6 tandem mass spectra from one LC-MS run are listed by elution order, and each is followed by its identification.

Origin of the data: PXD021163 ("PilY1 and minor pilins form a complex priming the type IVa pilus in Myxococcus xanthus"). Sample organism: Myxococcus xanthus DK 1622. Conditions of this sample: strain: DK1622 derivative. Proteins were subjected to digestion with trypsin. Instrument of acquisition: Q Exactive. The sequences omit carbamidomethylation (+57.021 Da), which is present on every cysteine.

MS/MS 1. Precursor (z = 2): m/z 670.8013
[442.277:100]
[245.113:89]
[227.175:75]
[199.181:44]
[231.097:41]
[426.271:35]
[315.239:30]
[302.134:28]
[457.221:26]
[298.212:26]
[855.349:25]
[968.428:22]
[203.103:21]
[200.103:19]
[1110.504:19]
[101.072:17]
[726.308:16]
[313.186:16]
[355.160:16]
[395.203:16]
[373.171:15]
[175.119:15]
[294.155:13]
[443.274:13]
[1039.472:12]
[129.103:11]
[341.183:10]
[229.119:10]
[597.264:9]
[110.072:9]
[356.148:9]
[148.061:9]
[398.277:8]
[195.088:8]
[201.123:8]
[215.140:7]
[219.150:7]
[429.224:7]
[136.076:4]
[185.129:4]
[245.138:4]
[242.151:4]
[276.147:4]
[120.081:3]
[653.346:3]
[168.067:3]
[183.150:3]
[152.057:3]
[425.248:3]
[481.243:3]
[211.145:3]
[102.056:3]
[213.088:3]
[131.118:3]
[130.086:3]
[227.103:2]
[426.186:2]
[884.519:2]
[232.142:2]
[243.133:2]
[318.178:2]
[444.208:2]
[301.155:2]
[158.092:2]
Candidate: TEAALEESDYGR
Certainty: confident
Modifications: none
Peak identities: 175.12 (y1); 232.14 (y2); 395.20 (y3); 597.26 (y5); 726.31 (y6); 855.35 (y7); 968.43 (y8); 1039.47 (y9); 1110.50 (y10); 231.10 (b2); 302.13 (b3); 373.17 (b4); 158.09 (y1-NH3); 213.09 (b2-H2O); 355.16 (b4-H2O); 203.10 (a2); 102.06 (Imm-E); 136.08 (Imm-Y)

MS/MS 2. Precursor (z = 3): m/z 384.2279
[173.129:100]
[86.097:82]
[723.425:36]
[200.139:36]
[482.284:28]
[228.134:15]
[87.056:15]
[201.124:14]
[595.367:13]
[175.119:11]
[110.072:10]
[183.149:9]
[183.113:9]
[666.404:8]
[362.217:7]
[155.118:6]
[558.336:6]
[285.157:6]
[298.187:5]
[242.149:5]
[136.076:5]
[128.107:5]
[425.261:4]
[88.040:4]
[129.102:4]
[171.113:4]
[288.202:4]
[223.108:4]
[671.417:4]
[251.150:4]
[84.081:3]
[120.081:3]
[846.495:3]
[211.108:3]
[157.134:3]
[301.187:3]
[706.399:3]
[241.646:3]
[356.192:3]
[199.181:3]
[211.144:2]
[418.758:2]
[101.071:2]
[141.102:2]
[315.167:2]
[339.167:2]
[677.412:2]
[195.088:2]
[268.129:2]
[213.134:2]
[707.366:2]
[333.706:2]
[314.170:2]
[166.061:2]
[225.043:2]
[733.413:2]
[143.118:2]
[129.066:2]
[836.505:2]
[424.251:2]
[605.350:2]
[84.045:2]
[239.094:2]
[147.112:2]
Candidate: SLNLGAIGHLR
Certainty: confident
Modifications: none
Peak identities: 175.12 (y1); 288.20 (y2); 425.26 (y3); 213.13 (y3^2+); 482.28 (y4); 241.65 (y4^2+); 595.37 (y5); 298.19 (y5^2+); 666.40 (y6); 333.71 (y6^2+); 723.43 (y7); 362.22 (y7^2+); 836.51 (y8); 418.76 (y8^2+); 201.12 (b2); 315.17 (b3); 706.40 (y7-NH3); 183.11 (b2-H2O); 173.13 (a2); 101.07 (GA-CO internal); 129.07 (GA internal); 143.12 (LG-CO internal); 171.11 (LG internal); 195.09 (GH internal); 200.14 (LN-CO internal); 228.13 (LN internal); 242.15 (LGA internal); 251.15 (HL internal); 285.16 (NLG internal); 356.19 (NLGA internal); 86.10 (Imm-L/I); 87.06 (Imm-N); 110.07 (Imm-H)

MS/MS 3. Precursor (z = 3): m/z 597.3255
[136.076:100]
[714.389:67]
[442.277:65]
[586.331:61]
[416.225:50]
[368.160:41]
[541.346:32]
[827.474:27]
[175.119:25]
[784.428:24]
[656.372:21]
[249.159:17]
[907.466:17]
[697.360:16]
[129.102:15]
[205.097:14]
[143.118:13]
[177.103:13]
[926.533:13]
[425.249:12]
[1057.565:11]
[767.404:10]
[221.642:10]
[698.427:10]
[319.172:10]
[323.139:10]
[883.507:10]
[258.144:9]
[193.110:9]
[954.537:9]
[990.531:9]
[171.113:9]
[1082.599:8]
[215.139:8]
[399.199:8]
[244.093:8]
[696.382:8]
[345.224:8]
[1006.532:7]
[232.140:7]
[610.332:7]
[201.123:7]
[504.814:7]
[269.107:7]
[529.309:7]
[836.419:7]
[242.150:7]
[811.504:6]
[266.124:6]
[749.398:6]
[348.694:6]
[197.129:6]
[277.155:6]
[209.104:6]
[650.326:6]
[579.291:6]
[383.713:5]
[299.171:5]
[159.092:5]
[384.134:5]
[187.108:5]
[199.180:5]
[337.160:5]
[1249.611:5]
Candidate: SGIELAHQAVQDVPGLR
Certainty: confident
Modifications: none
Peak identities: 175.12 (y1); 345.22 (y3); 442.28 (y4); 221.64 (y4^2+); 541.35 (y5); 656.37 (y6); 784.43 (y7); 883.51 (y8); 954.54 (y9); 1082.60 (y10); 610.33 (y11^2+); 258.14 (b3); 836.42 (b8); 907.47 (b9); 1006.53 (b10); 1249.61 (b12); 425.25 (y4-NH3); 767.40 (y7-NH3); 383.71 (y7-H2O^2+); 299.17 (QAV internal); 337.16 (AHQ internal)

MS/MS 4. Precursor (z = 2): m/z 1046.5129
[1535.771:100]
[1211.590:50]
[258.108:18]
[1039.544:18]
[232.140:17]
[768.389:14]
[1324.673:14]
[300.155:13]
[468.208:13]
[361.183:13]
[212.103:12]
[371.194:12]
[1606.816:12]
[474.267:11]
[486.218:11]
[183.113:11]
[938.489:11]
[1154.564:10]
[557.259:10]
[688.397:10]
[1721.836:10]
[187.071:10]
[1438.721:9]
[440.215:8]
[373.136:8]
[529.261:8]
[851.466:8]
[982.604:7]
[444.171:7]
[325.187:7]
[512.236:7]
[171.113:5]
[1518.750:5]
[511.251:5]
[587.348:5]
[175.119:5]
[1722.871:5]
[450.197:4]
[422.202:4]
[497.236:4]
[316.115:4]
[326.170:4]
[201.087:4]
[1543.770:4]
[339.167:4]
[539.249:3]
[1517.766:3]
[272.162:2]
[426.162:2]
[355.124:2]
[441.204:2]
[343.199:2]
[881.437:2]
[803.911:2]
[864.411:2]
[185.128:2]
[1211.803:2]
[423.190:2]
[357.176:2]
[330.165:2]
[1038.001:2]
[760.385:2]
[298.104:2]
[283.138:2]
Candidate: LGEADAPNLGDTSYTLLEGR
Certainty: confident
Modifications: none
Peak identities: 175.12 (y1); 232.14 (y2); 361.18 (y3); 474.27 (y4); 587.35 (y5); 688.40 (y6); 851.47 (y7); 938.49 (y8); 1039.54 (y9); 1154.56 (y10); 1211.59 (y11); 1324.67 (y12); 1438.72 (y13); 1535.77 (y14); 768.39 (y14^2+); 1606.82 (y15); 803.91 (y15^2+); 1721.84 (y16); 171.11 (b2); 300.16 (b3); 371.19 (b4); 486.22 (b5); 557.26 (b6); 881.44 (b9); 1517.77 (y14-H2O); 1518.75 (y14-NH3); 468.21 (b5-H2O); 539.25 (b6-H2O); 864.41 (b9-NH3); 272.16 (a3); 343.20 (a4); 529.26 (a6); 1038.00 (prec-NH3^2+); 187.07 (GE internal); 201.09 (EA internal); 212.10 (PN internal); 258.11 (GEA internal); 283.14 (APN internal); 298.10 (EAD-H2O internal); 316.12 (EAD internal); 325.19 (PNL internal); 373.14 (GEAD internal); 497.24 (PNLGD internal)

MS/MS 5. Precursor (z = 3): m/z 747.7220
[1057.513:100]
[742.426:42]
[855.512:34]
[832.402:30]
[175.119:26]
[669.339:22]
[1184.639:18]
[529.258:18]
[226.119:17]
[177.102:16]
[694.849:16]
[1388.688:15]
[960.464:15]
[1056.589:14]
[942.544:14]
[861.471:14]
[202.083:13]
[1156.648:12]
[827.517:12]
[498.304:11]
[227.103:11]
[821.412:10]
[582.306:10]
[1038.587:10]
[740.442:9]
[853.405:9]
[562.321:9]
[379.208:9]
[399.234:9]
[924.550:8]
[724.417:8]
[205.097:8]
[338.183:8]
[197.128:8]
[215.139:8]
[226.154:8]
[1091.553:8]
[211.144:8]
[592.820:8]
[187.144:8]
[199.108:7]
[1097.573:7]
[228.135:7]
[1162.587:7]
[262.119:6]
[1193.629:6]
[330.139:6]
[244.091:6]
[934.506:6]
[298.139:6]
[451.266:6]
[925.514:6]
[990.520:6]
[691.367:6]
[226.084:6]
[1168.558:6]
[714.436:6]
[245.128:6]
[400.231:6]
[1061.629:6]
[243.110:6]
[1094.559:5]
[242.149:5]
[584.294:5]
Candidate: ELRVPFISNQPQYSMLYR
Certainty: confident
Modifications: none
Peak identities: 175.12 (y1); 338.18 (y2); 451.27 (y3); 582.31 (y4); 669.34 (y5); 832.40 (y6); 960.46 (y7); 1057.51 (y8); 529.26 (y8^2+); 399.23 (b3); 498.30 (b4); 742.43 (b6); 855.51 (b7); 942.54 (b8); 1056.59 (b9); 1184.64 (b10); 592.82 (b10^2+); 1168.56 (y9-NH3); 724.42 (b6-H2O); 925.51 (b8-NH3); 1038.59 (b9-H2O); 821.41 (b14-H2O^2+); 215.14 (a2); 827.52 (a7); 1156.65 (a10); 197.13 (VP internal); 202.08 (SN internal); 226.12 (QP internal); 243.11 (NQ internal); 245.13 (PF internal); 330.14 (SNQ internal)

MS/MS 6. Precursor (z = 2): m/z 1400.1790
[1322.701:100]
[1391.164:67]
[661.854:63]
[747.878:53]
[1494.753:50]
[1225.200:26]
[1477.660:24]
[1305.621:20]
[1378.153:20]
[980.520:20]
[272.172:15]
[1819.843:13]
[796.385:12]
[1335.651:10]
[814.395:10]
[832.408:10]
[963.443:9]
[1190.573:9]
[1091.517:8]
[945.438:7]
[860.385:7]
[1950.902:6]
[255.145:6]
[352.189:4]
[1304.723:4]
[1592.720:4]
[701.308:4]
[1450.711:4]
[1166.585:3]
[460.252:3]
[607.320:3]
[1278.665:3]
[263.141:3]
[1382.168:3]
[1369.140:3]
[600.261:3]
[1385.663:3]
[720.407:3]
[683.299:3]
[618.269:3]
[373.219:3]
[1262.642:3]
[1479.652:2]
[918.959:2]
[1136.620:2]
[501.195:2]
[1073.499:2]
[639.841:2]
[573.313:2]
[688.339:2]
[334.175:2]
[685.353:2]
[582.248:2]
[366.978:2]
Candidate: ESSQSVTLMQVDGDWRPYIFSTPR
Certainty: confident
Modifications: none
Peak identities: 272.17 (y2); 373.22 (y3); 460.25 (y4); 607.32 (y5); 720.41 (y6); 980.52 (y8); 1136.62 (y9); 1322.70 (y10); 1494.75 (y12); 747.88 (y12^2+); 918.96 (y15^2+); 1335.65 (y23^2+); 618.27 (b6); 832.41 (b8); 963.44 (b9); 1091.52 (b10); 1190.57 (b11); 1477.66 (b14); 1819.84 (b16); 255.15 (y2-NH3); 796.39 (y13-H2O^2+); 1950.90 (y16-NH3); 501.20 (b5-H2O); 600.26 (b6-H2O); 701.31 (b7-H2O); 814.40 (b8-H2O); 945.44 (b9-H2O); 1073.50 (b10-H2O); 1391.16 (prec-H2O^2+)